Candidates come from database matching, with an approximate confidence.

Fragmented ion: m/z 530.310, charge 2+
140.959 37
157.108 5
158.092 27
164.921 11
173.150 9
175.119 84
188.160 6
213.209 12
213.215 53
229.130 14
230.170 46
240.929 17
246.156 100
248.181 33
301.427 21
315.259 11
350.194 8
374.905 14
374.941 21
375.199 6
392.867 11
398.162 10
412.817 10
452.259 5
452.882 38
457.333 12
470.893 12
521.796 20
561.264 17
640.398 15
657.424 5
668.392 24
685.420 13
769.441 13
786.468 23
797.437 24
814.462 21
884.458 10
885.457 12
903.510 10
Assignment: [TMT6plex]-LRGEEAR, 90%
Modifications: a TMT 6/10/11-plex tag on the N-terminus; Intensity explained: 52%
Explained peaks: 157.108 y1-18; 158.092 y1-17; 175.119 y1; 229.130 y2-17; 230.170 cleaved tag; 246.156 y2; 315.259 a1; 375.199 y3; 521.796 parent-17^2; 561.264 y5; 657.424 a4; 668.392 b4-17; 685.420 b4; 786.468 a5; 797.437 b5-17; 814.462 b5

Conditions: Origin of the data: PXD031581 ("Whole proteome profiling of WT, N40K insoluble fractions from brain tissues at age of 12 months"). The biological source of the sample is Mus musculus. Recorded for this sample: run type: fraction series; material: hippocampus; time: 12 months of age; extract: RIPA-insoluble fraction (8 M urea, 2% SDS); tmt mix: wild type and N40K transgenic; fraction: 32. Digestion was done with trypsin. Recorded with HCD fragmentation (instrument: Q Exactive HF).